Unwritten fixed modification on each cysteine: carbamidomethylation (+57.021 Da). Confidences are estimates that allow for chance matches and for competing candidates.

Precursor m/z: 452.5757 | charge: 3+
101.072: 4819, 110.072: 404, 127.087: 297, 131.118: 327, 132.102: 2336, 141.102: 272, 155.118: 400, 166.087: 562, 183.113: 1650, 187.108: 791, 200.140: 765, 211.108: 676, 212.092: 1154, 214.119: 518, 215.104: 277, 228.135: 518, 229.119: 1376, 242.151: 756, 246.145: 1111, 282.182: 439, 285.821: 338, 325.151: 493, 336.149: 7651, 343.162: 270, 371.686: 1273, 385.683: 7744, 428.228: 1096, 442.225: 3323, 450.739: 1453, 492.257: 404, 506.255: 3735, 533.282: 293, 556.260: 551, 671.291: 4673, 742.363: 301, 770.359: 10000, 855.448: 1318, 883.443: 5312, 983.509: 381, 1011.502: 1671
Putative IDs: {"HRFDDVIQVNL": "near certain"}
Chemical formula: C60H94N18O18 | Matched intensity: 83% | Backbone bonds with an ion: 7 of 10 | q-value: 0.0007 | Protein's organism: Candidatus Nitrospira | Precursor neutral mass: 1354.705 Da | Order not shown by the fragments: H1-D4
Ions assigned:
| m/z | ion |
|---|---|
| 132.102 | y1 |
| 246.145 | y2 |
| 556.260 | b4 |
| 671.291 | b5 |
| 336.149 | b5^2 |
| 770.359 | b6 |
| 385.683 | b6^2 |
| 883.443 | b7 |
| 442.225 | b7^2 |
| 1011.502 | b8 |
| 506.255 | b8^2 |
| 228.135 | y2-H2O |
| 229.119 | y2-NH3 |
| 742.363 | a6 |
| 855.448 | a7 |
| 983.509 | a8 |
| 187.108 | int(DV-CO) |
| 214.119 | int(VN) |
| 215.104 | int(DV) |
| 242.151 | int(IQ) |
| 101.072 | Imm-Q |
| 110.072 | Imm-H |

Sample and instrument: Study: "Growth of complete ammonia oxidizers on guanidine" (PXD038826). This sample is of Candidatus Nitrospira inopinata origin. Digested with trypsin. MS2 spectra: HCD, acquired on Q Exactive HF.